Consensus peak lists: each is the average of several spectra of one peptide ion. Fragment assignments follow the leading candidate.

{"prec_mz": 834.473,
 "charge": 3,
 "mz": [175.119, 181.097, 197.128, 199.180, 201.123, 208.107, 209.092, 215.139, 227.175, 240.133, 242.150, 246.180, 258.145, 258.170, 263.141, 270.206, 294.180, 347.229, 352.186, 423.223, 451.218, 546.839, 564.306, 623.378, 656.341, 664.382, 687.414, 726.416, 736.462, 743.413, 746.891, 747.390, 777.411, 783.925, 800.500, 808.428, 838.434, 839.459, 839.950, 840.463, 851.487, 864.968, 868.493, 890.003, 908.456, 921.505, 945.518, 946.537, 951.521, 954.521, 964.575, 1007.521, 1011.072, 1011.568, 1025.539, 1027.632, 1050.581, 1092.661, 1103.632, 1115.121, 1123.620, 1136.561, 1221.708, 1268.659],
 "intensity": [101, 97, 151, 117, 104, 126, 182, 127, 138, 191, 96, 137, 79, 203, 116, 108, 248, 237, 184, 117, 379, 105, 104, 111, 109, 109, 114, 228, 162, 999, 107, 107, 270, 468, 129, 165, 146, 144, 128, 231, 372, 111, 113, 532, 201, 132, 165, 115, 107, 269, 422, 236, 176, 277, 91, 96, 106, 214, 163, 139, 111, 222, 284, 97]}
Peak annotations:
y_15++	890.00
y_13++	783.93
y_8+	964.58
y_7+	851.49
y_10+	1221.71
y_17++ M+1	1011.57
y_16++	954.52
y_3+	347.23
y_12++	726.42
y_9+	1092.66
y_17++	1011.07
y_16-H2O++	945.52
y_6+	736.46
y_19-NH3++	1115.12
y_2+	246.18
y_19++	1123.62
y_5+	623.38
b_9+	1050.58
y_9++	546.84
Assignment: VRQPLELVDMVEKLDLYITVK (confidence 99%)
Residues the ladder does not order: V1-R2, Q3-P4, L7-V8, M10-V11, Y17-I18, V20-K21

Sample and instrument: Source organism: Escherichia coli. Fragmentation = HCD.